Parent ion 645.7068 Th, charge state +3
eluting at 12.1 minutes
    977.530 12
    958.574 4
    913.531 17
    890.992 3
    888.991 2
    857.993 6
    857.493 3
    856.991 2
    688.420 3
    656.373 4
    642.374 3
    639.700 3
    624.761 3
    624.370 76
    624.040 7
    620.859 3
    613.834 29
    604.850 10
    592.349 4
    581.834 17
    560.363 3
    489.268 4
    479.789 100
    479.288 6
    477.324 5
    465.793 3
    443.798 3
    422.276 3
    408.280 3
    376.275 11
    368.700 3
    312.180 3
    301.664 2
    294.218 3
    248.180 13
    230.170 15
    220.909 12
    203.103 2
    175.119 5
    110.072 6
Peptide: (+229.16)-K(+229.16)QQDPGAGAM(+15.99)TK(+229.16) (99%)
Formula: C74[13C]12H146N19[15N]3O25S | Calculated monoisotopic mass: 1934.0864 Da | Precursor mass error: +6.3 ppm | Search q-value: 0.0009 | From protein: Tetratricopeptide repeat protein (DQK91_13030, A0A6P1ZIW5) | Protein's organism: Oceanidesulfovibrio marinus | Neutral mass: 1934.099 Da
Peak labels:
* 376.28 = y1
* 477.32 = y2
* 977.53 = y8
* 489.27 = y8(2+)
* 294.22 = b1(2+)
* 422.28 = b3(2+)
* 958.57 = b4
* 479.79 = b4(2+)
* 592.35 = b7(2+)
* 620.86 = b8(2+)
* 656.37 = b9(2+)
* 560.36 = y3-CH4SO
* 688.42 = y5-CH4SO
* 913.53 = y8-CH4SO
* 624.37 = prec-CH4SO(3+)
* 639.70 = prec-H2O(3+)
* 230.17 = tag ion

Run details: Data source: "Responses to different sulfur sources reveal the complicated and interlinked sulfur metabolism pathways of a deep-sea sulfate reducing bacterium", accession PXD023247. Source species: Oceanidesulfovibrio marinus. The sample: run type: fraction series; strain: CS1; material: cells. Proteolysis was carried out with trypsin. Fragmentation was carried out by HCD, with Q Exactive Plus as the instrument.